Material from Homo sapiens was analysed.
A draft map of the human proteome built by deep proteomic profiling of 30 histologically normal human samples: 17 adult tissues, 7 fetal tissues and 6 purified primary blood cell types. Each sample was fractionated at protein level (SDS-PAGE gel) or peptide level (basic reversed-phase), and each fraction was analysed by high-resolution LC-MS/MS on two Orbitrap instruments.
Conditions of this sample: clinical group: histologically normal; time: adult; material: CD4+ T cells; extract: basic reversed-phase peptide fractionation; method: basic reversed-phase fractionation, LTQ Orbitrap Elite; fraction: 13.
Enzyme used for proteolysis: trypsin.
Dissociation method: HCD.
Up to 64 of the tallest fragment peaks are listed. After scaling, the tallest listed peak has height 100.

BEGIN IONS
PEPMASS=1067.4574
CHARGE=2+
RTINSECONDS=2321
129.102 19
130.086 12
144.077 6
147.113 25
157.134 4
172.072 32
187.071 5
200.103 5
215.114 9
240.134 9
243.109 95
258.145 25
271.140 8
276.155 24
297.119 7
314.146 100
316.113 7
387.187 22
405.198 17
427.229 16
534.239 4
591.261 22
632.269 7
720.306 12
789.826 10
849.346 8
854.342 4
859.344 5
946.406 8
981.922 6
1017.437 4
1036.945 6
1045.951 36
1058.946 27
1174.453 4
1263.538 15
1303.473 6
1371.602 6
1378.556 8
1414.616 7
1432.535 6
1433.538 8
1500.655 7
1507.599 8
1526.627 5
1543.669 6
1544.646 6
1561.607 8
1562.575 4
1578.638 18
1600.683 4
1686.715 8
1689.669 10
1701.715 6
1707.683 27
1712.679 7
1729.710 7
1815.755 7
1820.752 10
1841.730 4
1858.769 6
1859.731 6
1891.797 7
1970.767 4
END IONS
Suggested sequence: [+43.0058]-GAAAIEAEDREEEEGEEEK
Est. probability: 0.99
PTMs: carbamylation on the N-terminus | Chemical formula: C84H132N24O41 | Precursor error: +1.0 ppm | Cleavages seen: 16 of 18 | Taxon: Homo sapiens
Peak identities: {"y1-H2O": 129.102, "y1-NH3": 130.086, "a2": 144.077, "y1": 147.113, "b2": 172.072, "int. EG": 187.071, "a3": 215.114, "b3": 243.109, "y2-H2O": 258.145, "y2": 276.155, "b4": 314.146, "int. AED": 316.113, "y3-H2O": 387.187, "y3": 405.198, "b5": 427.229, "y4": 534.239, "y5": 591.261, "y10^2+": 632.269, "y6": 720.306, "y13^2+": 789.826, "y7": 849.346, "y14^2+": 854.342, "y16^2+": 946.406, "y17^2+": 981.922, "y18^2+": 1017.437, "precursor-NH3^2+": 1058.946, "y10": 1263.538, "y11": 1378.556, "b13": 1414.616, "y12": 1507.599, "b14-NH3": 1526.627, "y13-NH3": 1561.607, "y13": 1578.638, "b15": 1600.683, "y14-H2O": 1689.669, "a16": 1701.715, "y14": 1707.683, "b16-NH3": 1712.679, "b16": 1729.710, "y15": 1820.752, "b17-NH3": 1841.730, "b17": 1858.769, "y16": 1891.797, "b18-NH3": 1970.767}